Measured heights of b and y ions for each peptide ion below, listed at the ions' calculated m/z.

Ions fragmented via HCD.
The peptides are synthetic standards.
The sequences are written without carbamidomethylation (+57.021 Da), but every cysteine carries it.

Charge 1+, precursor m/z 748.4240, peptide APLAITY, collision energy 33
'169.0972','140' "b2";
'182.0812','40' "y1";
'282.1812','689' "b3";
'283.1288','140' "y2";
'353.2183','999' "b4";
'466.3024','200' "b5";
'567.3501','50' "b6";
'677.3868','30' "y6"

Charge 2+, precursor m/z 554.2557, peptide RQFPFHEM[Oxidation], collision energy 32
'166.0532','130' "y1";
'265.1477','40' "b4++";
'285.1670','40' "b2";
'295.0958','90' "y2";
'407.2114','500' "b6++";
'432.1548','170' "y3";
'432.2354','210' "b3";
'471.7327','460' "b7++";
'529.2881','40' "b4";
'579.2231','30' "y4";
'676.3566','999' "b5";
'813.4155','410' "b6";
'823.3444','30' "y6";
'942.4581','50' "b7"

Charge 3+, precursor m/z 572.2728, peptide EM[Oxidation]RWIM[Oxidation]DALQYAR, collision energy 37
'175.1190','460' "y1";
'246.1561','140' "y2";
'310.1365','40' "b4++";
'409.2194','490' "y3";
'433.1864','120' "b3";
'440.1962','30' "b6++";
'492.2344','20' "y8++";
'497.7097','70' "b7++";
'537.2780','999' "y4";
'619.2657','120' "b4";
'650.3621','959' "y5";
'719.8666','20' "y11++";
'721.3992','360' "y6";
'732.3497','130' "b5";
'836.4261','440' "y7";
'879.3851','20' "b6";
'983.4615','80' "y8";
'994.4121','70' "b7";
'1065.4492','50' "b8"

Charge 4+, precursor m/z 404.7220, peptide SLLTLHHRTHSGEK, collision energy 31
'147.1128','360' "y1";
'201.1234','340' "b2";
'276.1554','40' "y2";
'314.2074','20' "b3";
'333.1768','110' "y3";
'363.5163','310' "y9+++";
'401.2110','190' "y10+++";
'407.7119','120' "y7++";
'420.2089','190' "y4";
'434.8936','490' "y11+++";
'472.5883','849' "y12+++";
'476.2414','679' "y8++";
'510.2830','30' "y13+++";
'544.7709','999' "y9++";
'557.2678','90' "y5";
'601.3129','689' "y10++";
'651.8367','939' "y11++";
'658.3155','70' "y6";
'708.3787','90' "y12++";
'814.4166','70' "y7";
'951.4755','180' "y8"